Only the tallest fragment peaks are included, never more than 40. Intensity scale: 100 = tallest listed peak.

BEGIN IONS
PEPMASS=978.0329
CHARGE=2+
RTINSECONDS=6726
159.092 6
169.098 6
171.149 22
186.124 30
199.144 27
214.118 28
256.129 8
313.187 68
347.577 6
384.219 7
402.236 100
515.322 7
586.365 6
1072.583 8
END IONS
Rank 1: VVNVWDAVSASAVAALPGTK
Reliability: 0.90
PTMs: none
Calculated monoisotopic mass: 1954.0524 Da
Precursor mass error: -0.6 ppm
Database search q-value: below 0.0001
Order taken from the database: V4-V8, S9-A14, P17-K20
Matched peaks: 159.092 is imm(W) | 171.149 is a2 | 186.124 is VN-CO internal | 199.144 is b2 | 214.118 is VN internal | 256.129 is PGT internal | 313.187 is b3 | 384.219 is y4-H2O | 402.236 is y4 | 515.322 is y5 | 586.365 is y6 | 1072.583 is y12

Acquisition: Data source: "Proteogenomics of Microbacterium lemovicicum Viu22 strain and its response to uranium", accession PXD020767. Sample species: Microbacterium sp. LEw-1055. Sample details: strain: Viu22. Enzyme: trypsin. Spectra from Q Exactive HF.